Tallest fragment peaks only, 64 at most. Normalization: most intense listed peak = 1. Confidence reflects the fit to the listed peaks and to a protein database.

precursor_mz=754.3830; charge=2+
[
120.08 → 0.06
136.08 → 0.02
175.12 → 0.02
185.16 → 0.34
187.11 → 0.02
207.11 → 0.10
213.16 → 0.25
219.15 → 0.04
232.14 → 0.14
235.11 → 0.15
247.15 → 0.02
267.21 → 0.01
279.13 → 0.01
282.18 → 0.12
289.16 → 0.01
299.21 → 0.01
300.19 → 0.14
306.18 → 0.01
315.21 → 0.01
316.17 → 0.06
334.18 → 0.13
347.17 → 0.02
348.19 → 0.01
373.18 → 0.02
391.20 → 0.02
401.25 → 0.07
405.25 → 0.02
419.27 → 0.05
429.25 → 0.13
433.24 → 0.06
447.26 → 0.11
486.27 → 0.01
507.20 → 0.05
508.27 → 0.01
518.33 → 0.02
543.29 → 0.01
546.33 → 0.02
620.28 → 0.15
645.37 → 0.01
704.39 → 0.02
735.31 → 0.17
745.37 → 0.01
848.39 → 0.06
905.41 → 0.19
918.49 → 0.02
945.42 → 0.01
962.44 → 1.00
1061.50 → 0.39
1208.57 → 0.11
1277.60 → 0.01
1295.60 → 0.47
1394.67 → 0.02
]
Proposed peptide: IVSFVGGIDLC[+57.0215]DGR - 50%; alternatively IVSFVGGLDLC[+57.0215]DGR - 50%
Precursor neutral mass: 1506.751 Da
What each peak is (best match): Imm-F 120.08 | y1+ 175.12 | a2+ 185.16 | internal VS 187.11 | internal SF-CO 207.11 | b2+ 213.16 | internal FV-CO 219.15 | y2+ 232.14 | internal SF 235.11 | internal FV 247.15 | b3-H2O+ 282.18 | b3+ 300.19 | internal VSF-H2O 316.17 | internal VSF 334.18 | y3+ 347.17 | internal SFVG 391.20 | a4+ 419.27 | b4-H2O+ 429.25 | internal VSFV 433.24 | b4+ 447.26 | y4+ 507.20 | a5+ 518.33 | b5+ 546.33 | y5+ 620.28 | y6+ 735.31 | p-H2O++ 745.37 | y7+ 848.39 | y8+ 905.41 | y9-NH3+ 945.42 | y9+ 962.44 | y10+ 1061.50 | y11+ 1208.57 | y12-H2O+ 1277.60 | y12+ 1295.60 | y13+ 1394.67

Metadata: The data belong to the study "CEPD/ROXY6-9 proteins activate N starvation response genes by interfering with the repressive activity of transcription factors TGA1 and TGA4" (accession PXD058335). Source species: Arabidopsis thaliana. Sample details: strain: Col-0; material: root; treatment: biotin 150 µM, 1 h; extract: streptavidin pull-down of biotinylated proteins. Proteolytic enzyme: trypsin. The instrument in this experiment was Q Exactive HF. Fragment peaks have been charge-reduced to 1+ wherever their charge could be determined.